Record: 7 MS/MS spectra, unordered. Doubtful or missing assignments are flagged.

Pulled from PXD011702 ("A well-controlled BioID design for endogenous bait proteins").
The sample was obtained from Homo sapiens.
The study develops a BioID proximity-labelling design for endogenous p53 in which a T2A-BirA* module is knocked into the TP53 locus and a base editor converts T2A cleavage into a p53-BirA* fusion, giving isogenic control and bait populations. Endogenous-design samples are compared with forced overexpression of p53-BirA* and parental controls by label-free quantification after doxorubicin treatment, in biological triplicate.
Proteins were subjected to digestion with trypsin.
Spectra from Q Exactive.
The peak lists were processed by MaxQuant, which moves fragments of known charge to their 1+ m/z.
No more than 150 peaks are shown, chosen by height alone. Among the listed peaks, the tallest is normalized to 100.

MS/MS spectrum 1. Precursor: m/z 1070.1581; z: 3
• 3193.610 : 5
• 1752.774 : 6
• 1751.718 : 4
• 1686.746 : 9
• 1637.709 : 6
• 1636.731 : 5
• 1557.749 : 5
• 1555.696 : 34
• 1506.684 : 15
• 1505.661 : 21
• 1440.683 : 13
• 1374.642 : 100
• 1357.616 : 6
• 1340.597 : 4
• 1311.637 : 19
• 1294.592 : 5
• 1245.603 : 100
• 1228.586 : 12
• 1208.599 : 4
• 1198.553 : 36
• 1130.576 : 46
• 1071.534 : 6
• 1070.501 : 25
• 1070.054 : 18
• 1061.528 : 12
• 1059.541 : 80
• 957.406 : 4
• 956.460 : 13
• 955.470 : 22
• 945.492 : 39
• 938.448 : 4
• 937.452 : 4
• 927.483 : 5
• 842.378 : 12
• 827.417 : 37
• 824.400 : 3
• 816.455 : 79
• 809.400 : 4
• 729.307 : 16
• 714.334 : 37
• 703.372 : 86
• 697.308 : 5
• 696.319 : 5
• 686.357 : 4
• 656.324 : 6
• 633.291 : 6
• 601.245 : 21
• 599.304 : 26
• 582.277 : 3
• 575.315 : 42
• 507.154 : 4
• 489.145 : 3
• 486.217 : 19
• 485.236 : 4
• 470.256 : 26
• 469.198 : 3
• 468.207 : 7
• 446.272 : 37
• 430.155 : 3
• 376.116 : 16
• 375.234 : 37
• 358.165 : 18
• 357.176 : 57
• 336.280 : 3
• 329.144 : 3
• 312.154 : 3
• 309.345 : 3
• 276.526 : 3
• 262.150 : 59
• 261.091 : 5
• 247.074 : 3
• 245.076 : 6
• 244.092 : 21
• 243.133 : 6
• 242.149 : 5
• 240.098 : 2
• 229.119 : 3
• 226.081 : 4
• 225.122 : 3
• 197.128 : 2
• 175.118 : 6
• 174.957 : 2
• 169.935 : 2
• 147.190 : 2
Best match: IDQIEDLQDQLEDM(+15.99)MEDANEIQEALSR with an M+1 precursor
Probability correct: 0.60
Other candidates: IDQIEDLQDQLEDMM(+15.99)EDANEIQEALSR with an M+1 precursor, probability 0.30
Localization is not certain.
Annotated peaks for the first candidate:
y11 1245.603
y12 1374.642
y6 703.372
y9 1059.541
y7 816.455
y2 262.150
b3 357.176
y10 1130.576
y5 575.315
y8 945.492
y3 375.234
b6 714.334
y4 446.272
b7 827.417
b10 1198.553
b13 1555.696
b5 599.304
b4 470.256
b8 955.470
internal DQ 244.092
b11 1311.637
internal DQIE 486.217
internal MED 376.116
b12 1440.683
y11-NH3 1228.586
y12-NH3 1357.616
y1 175.118
internal IE 243.133
internal ED 245.076
b6-H2O 696.319
internal ME 261.091
b6-NH3 697.308
y8-H2O 927.483
internal QI 242.149
b8-NH3 938.448
b8-H2O 937.452
internal LQDQ 485.236
b7-H2O 809.400
b5-NH3 582.277
internal EDAN 430.155
internal QEA 329.144
internal IE-H2O 225.122
b2 229.119

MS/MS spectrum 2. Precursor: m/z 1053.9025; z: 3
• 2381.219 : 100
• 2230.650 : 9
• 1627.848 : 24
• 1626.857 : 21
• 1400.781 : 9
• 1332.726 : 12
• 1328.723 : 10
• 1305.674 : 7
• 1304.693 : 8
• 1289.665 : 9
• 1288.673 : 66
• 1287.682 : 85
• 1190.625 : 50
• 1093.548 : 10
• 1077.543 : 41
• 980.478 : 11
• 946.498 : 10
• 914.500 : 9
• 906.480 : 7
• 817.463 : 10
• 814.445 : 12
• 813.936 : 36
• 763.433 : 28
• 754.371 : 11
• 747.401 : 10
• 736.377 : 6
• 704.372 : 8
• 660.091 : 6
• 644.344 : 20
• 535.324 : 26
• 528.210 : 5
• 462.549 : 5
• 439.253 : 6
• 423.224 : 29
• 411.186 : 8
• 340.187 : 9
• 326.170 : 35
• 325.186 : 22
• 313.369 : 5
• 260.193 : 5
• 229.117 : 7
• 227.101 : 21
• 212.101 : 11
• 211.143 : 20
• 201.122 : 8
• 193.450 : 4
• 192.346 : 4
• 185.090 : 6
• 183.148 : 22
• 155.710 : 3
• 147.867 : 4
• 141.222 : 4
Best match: DIPIPNLPPLDFP(+15.99)SPELPLMELSEDILK with an M+1 precursor
Probability correct: 0.70
Other candidates: DIPIPNLP(+15.99)PLDFPSPELPLMELSEDILK with an M+1 precursor, probability 0.10; DIPIPNLPP(+15.99)LDFPSPELPLMELSEDILK with an M+1 precursor, probability 0.10
Localization is not certain.
Annotated peaks for the first candidate:
y11 1287.682
y10 1190.625
y9 1077.543
y14 2+ 813.936
b3 326.170
internal PPLD 423.224
b7 763.433
internal PIPNL 535.324
y14 iso1 1627.848
internal IP-CO 183.148
internal IPN 325.186
y14 1626.857
internal PE 227.101
internal IP 211.143
y11 2+ 644.344
b12 1332.726
y14 2+ iso1 814.445
internal PN 212.101
y8 946.498
y7 817.463
y12 1400.781
internal PEL 340.187
y6 704.372
a2 201.122
b2 229.117
b4 439.253
internal SP 185.090
y2 260.193

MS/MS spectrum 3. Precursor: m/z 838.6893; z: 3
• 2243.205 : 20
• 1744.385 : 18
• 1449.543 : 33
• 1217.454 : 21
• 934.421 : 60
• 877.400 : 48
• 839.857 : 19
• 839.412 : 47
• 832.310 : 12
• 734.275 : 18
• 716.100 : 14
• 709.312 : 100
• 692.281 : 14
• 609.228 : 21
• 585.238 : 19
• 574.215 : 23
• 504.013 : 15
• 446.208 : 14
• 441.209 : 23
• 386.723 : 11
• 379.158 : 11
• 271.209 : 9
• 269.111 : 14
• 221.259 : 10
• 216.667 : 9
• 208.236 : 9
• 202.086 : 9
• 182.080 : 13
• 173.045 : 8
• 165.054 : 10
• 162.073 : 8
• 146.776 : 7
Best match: NSM(+15.99)HVDMADEAYSIGPAPSQQSY
Probability correct: 0.80
Other candidates: NSMHVDM(+15.99)ADEAYSIGPAPSQQSY, probability 0.10
Localization is not certain.
Annotated peaks for the first candidate:
y6 709.312
y9 934.421
y8 877.400
b13-H2O 1449.543
internal PSQQ 441.209
b11 2+ 609.228
b11 1217.454
b5 585.238
b13 2+ 734.275
y2 269.111
y6-NH3 692.281
y1 182.080
y3-H2O 379.158

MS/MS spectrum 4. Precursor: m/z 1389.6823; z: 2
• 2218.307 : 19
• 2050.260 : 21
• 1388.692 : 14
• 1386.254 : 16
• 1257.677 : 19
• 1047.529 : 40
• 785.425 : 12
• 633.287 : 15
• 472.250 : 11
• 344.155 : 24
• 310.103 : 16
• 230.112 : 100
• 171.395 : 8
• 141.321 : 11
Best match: DKLDTLVDFPINDLDMSEFLINPN
Probability correct: 0.60
Annotated peaks:
y2 230.112
b9 1047.529
y3 344.155
b11 1257.677
b7 785.425
internal FPIN 472.250

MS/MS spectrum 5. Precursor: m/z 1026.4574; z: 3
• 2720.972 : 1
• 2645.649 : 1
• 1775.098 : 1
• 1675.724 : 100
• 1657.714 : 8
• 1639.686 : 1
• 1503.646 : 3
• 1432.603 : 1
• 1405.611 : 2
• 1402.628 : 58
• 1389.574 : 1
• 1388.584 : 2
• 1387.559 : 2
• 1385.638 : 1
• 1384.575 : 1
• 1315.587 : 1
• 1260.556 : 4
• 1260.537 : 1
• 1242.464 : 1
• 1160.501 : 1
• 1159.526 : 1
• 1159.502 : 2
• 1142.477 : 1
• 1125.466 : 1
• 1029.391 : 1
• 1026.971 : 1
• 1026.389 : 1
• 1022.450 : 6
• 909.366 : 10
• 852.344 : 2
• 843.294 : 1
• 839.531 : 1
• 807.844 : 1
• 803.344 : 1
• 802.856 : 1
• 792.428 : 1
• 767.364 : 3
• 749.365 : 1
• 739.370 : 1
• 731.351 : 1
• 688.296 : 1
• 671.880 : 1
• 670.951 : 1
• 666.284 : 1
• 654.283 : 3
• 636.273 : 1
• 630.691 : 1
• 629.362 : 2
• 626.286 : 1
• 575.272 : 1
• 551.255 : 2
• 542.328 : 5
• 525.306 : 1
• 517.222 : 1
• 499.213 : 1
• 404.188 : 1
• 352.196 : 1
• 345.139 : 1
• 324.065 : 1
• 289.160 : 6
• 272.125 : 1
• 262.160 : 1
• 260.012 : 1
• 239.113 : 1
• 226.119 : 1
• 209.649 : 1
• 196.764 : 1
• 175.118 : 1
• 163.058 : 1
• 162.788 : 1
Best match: PQFQGHSQSFEETTSQIDDSFSTKSCR
Probability correct: 0.50
Annotated peaks:
b12 1402.628
y22 2+ 1260.556
b13 1503.646
b20 2+ 1125.466
y1 175.118
b12-H2O 1384.575
b14 2+ 802.856
b2 226.119

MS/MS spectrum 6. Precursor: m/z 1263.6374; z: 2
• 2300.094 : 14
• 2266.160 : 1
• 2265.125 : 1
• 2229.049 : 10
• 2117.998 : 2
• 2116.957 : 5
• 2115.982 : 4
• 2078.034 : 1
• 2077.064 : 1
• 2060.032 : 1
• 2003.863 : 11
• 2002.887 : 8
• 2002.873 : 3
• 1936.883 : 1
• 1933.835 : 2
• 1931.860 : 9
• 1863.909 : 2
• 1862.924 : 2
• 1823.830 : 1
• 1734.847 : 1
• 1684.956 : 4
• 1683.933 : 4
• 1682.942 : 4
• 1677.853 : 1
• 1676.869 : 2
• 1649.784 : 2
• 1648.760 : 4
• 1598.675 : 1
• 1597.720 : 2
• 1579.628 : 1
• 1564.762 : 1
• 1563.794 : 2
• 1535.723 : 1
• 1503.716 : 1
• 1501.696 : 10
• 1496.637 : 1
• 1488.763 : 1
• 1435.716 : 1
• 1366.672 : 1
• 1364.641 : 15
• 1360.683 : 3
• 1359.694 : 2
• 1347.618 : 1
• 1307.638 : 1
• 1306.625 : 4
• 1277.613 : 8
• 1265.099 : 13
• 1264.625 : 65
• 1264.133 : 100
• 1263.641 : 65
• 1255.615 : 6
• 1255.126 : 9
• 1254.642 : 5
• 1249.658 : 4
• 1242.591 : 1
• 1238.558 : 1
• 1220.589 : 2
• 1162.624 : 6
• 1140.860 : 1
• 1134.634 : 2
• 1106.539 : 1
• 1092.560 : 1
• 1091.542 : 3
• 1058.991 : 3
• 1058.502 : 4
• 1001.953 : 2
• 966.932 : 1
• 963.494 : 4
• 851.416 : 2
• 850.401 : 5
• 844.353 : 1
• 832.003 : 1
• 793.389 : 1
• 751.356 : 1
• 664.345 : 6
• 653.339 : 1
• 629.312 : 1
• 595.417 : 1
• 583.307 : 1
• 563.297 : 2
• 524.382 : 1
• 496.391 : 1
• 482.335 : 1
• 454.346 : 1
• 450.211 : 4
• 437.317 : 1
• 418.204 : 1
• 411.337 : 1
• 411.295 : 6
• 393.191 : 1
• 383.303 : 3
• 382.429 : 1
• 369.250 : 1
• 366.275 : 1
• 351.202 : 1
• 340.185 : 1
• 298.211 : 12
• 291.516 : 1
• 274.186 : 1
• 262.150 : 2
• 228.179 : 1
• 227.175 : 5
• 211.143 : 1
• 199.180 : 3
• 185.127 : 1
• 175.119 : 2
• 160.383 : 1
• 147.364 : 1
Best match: LIALLAN(-17.03)GEFHSGEQLGETLGMSR
Probability correct: 0.70
Annotated peaks:
precursor 2+ iso1 1264.133
precursor 2+ 1263.641
precursor 2+ iso2 1264.625
y13 1364.641
y22 2300.094
b3 298.211
y21 2229.049
y14 1501.696
precursor-NH3 2+ 1255.126
y18 1931.860
y19 2002.887
y12 1277.613
b11 1162.624
b4 411.295
y6 664.345
b2 227.175
y8 850.401
precursor-H2O 2+ 1254.642
b12 1249.658
y4 450.211
y9 963.494
y20 2+ 1058.502
y15 1648.760
y20 2115.982
a2 199.180
a4 383.303
y10 1091.542
y1 175.119
y19 2+ 1001.953
b15 1563.794
a11 1134.634
b16 1676.869
b18 1862.924
y5 563.297
y2 262.150
y11 1220.589
y14 2+ 751.356
b5 524.382
internal ALLA 369.250
y3 393.191
b6 595.417
internal IA 185.127
b14 1435.716
b22 2265.125
b20 2077.064
y13-NH3 1347.618
b2 iso1 228.179
b20-NH3 2060.032
y7 793.389

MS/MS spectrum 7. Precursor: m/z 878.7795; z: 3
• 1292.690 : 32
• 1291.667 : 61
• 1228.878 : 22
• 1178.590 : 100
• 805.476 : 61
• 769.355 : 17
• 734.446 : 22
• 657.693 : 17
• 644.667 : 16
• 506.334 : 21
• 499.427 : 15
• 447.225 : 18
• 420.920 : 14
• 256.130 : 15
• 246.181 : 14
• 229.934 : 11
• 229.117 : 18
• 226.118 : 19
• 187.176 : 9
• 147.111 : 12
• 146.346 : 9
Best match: SSPQSILDDVAMVLDEEAEVFIVK
Probability correct: 0.90
Annotated peaks:
y10 1178.590
y11 1291.667
y7 805.476
y6 734.446
y4 506.334
internal PQ 226.118
internal LD 229.117
internal AEVF 447.225
y2 246.181
y1 147.111